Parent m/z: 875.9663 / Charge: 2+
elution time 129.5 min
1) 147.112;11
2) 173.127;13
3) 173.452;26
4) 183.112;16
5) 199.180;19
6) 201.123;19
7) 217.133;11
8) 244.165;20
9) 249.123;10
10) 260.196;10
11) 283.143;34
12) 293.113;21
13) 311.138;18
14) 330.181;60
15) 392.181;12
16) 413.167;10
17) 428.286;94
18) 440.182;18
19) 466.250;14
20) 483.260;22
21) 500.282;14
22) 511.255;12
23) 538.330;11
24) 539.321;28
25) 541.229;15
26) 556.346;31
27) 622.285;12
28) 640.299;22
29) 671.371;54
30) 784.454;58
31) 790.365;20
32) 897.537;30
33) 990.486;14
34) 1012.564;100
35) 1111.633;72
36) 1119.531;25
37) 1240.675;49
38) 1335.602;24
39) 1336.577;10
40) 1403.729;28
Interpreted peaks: 147.112 y1 | 173.127 a2 | 183.112 b2-18 | 201.123 b2 | 249.123 internal-TF | 260.196 y2 | 283.143 internal-FY-28 | 293.113 internal-YE | 311.138 internal-FY | 330.181 b3-18 | 392.181 internal-YEV | 428.286 y4 | 440.182 internal-FYE | 483.260 a4 | 511.255 b4 | 539.321 y5-17 | 541.229 internal-TFYE | 556.346 y5 | 622.285 b5-18 | 640.299 b5 | 671.371 y6 | 784.454 y7 | 897.537 y8 | 1012.564 y9 | 1111.633 y10 | 1240.675 y11 | 1403.729 y12
Proposed peptide: VTFYEVDLLDQPALK, 99%
Elemental formula: C82H127N17O25
Theoretical neutral mass: 1749.9189 Da
Intensity explained: 80%
Backbone bonds with an ion: 12 of 14
Protein: UDP-glucose 4-epimerase (galE, A0A3E2VGP0)
Location: 52-66
Taxon: Enterocloster citroniae
Precursor neutral mass: 1749.918 Da
Order not fixed by the main ion series: V1-T2, P12-A13
Probable second peptide in the scan: ADDNDEANFGPFDTEDDFLANAPK, 3+, precursor 876.71. Ions: 244.165 y2 | 500.282 y5 | 990.486 y9 | 1119.531 y10 | 1335.602 y12

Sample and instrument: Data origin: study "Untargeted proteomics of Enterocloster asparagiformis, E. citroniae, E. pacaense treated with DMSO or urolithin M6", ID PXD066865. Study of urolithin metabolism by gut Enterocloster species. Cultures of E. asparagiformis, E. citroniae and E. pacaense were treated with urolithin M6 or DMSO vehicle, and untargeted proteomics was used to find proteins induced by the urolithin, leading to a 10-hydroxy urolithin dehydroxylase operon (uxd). Recorded for this sample: material: cell lysate; treatment: vehicle (DMSO); time: 4 h. Digestion was done with trypsin. The mass spectrometer was Orbitrap Fusion.